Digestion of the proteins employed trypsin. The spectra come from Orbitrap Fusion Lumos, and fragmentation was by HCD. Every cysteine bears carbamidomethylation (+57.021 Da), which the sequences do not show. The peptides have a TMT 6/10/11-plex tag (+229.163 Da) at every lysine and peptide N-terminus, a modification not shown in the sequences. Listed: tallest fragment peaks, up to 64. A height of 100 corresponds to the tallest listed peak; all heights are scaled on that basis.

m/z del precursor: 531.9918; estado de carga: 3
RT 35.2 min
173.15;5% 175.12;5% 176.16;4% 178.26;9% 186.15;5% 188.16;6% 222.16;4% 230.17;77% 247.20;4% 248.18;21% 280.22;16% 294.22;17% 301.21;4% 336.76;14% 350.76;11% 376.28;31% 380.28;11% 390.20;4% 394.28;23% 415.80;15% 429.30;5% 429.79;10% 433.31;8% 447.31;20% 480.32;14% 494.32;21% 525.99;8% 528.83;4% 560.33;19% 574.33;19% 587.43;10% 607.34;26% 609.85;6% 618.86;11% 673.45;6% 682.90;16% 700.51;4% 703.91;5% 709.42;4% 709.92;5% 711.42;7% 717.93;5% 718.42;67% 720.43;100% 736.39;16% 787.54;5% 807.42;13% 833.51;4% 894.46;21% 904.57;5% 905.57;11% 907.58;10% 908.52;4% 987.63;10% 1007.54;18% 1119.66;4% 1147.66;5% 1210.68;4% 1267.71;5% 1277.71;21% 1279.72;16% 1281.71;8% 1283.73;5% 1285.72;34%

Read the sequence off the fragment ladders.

The uncharged mass of the precursor at m/z 531.9918 (3+) is 1592.954 Da.

From a start of water plus a proton (19.018), the y ions read from the C-terminal end:
y1 376.28: +357.26 = K(+229.16)
y2 447.31: +71.03 = A
y3 607.34: +160.03 = C(+57.02)
y4 736.39: +129.05 = E
y5 807.42: +71.03 = A
y6 894.46: +87.04 = S
y7 1007.54: +113.08 = L/I
MH+ minus the last y ion: 586.42 = K(+229.16) with the terminal +229.16

b series, N-terminal end first, starting from the mass of a proton (1.007):
b1 587.43: +586.42 = K(+229.16) with the terminal +229.16
b2 700.51: +113.08 = L/I
b3 787.54: +87.03 = S
b5 987.63: +200.09 = possibly A + E (order not shown)
b6 1147.66: +160.03 = C(+57.02)
Mass difference, last b ion to MH+ minus H2O: 428.29 = possibly A + K(+229.16) (order not shown)

Matched to KLSAECAK, 1592.953 Da calc. Note that the steps do not separate L from I.

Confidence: confident
Peak labels:
- whole tag, 230.17
- b1^2, 294.22
- b2^2, 350.76
- y1, 376.28
- b3^2, 394.28
- y2-H2O, 429.30
- b4^2, 429.79
- y2, 447.31
- b5^2, 494.32
- prec-H2O^3, 525.99
- b6^2, 574.33
- b1, 587.43
- y3, 607.34
- b7^2, 609.85
- b2, 700.51
- y4, 736.39
- b3, 787.54
- y5, 807.42
- y6, 894.46
- b5, 987.63
- y7, 1007.54
- a6, 1119.66
- b6, 1147.66